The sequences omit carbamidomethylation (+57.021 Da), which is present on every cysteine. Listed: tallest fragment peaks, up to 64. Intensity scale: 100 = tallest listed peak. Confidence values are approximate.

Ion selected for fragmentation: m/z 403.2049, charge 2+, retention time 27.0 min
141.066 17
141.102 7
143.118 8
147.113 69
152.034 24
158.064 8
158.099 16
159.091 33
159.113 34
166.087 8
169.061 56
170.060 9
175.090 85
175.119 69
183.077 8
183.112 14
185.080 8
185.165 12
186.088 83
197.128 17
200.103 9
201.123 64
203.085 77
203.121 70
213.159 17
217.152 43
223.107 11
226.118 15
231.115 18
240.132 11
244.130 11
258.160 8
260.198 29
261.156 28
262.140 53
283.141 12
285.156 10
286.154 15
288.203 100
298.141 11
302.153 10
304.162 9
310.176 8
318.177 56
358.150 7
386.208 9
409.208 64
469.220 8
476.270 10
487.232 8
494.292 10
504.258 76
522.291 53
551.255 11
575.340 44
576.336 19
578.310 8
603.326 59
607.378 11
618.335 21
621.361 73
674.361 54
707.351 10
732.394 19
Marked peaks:
m/z 147.113: y1+ +K
m/z 261.156: y2+ +N
m/z 318.177: y3+ +G
m/z 504.258: y4+ +W
m/z 603.326: y5+ +V
m/z 674.361: y6+ +A
m/z 203.085: b2+ +MA
m/z 302.153: b3+ +V
m/z 244.130: y2-NH3+
m/z 487.232: y4-NH3+
m/z 175.090: a2+
m/z 358.150: WGN internal
m/z 159.091: imm. W
Best hit: MAVWGNK - 99%
Modifications: none
Bond coverage: 6 of 6
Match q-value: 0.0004
Observed mass: 804.395 Da

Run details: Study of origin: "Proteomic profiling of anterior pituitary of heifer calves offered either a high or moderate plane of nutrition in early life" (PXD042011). Source species: Bos taurus. Recorded for this sample: material: anterior pituitary; treatment: high plane of nutrition; time: 21 weeks of age. Enzymatic digestion was performed using trypsin. The instrument was Q Exactive HF, and the fragmentation method was HCD.